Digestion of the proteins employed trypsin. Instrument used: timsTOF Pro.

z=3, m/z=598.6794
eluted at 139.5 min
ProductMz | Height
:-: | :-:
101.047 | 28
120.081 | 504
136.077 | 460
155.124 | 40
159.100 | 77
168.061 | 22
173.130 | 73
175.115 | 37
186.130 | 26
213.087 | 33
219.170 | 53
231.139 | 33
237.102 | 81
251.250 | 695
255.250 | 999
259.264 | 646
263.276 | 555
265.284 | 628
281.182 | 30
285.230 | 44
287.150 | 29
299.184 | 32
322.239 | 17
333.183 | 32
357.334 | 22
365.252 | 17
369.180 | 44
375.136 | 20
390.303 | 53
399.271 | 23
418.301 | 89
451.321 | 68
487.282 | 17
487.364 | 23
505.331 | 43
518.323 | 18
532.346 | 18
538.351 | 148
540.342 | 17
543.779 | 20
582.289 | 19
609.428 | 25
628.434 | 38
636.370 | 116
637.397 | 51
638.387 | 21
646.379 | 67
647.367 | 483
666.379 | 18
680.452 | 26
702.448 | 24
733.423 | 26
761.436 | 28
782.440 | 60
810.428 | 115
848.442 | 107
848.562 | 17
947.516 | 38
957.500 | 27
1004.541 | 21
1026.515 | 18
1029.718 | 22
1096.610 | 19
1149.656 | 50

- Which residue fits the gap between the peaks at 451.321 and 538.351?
  With a residue mass of 87.032, serine (S) matches the gap of 87.030.

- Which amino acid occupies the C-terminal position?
  K, lysine.

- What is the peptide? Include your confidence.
  [+304.2071]-INDYFSLVSK[+304.2071] (prob. 99%)

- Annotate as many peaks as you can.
  451.32 = y1, 538.35 = y2, 418.30 = b1, 532.35 = b2, 647.37 = b3, 810.43 = b4, 957.50 = b5, 1026.52 = b6-H2O, 390.30 = a1, 782.44 = a4, 120.08 = immonium F, 136.08 = immonium Y